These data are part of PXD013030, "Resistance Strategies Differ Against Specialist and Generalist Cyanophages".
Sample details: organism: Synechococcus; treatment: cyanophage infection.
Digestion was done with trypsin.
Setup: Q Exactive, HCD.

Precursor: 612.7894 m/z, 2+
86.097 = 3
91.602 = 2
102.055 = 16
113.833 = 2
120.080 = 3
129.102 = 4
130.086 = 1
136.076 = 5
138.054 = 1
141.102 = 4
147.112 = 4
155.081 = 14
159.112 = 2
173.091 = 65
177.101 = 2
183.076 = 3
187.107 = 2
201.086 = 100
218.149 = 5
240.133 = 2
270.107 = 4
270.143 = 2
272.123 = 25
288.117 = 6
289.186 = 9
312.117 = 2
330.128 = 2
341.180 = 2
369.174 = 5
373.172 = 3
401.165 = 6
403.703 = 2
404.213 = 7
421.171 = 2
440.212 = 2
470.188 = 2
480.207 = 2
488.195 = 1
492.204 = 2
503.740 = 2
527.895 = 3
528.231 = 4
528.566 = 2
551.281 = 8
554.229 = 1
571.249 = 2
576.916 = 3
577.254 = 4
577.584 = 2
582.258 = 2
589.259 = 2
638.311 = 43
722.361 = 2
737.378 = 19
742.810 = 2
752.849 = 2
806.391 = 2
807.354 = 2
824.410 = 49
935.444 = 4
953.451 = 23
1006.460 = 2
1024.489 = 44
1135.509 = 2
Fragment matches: b2 201.086; a2 173.091; y8 824.410; y10 1024.489; y6 638.311; b3 272.123; y9 953.451; y7 737.378; Imm-E 102.055; y3 289.186; y5 551.281; y4 404.213; internal-AES 288.117; b4 401.165; y2 218.149; y1 147.112; y9-H2O 935.444; y1-H2O 129.102; internal-AES-H2O 270.107; b2-H2O 183.076; Imm-F 120.080; a4 373.172; y10-H2O 2+ 503.740; internal-SFDA 421.171; internal-EAE-H2O 312.117; internal-SV-CO 159.112; internal-EAE 330.128; y8-H2O 2+ 403.703; b5-H2O 470.188; internal-SV 187.107; b5 488.195; y1-NH3 130.086
Proposed sequence: AEAESVSFDAAK
Match confidence: 99%
Elemental formula: C52H81N13O21; Calculated monoisotopic mass: 1223.5670 Da; Explained intensity: 85%; Precursor neutral mass: 1223.564 Da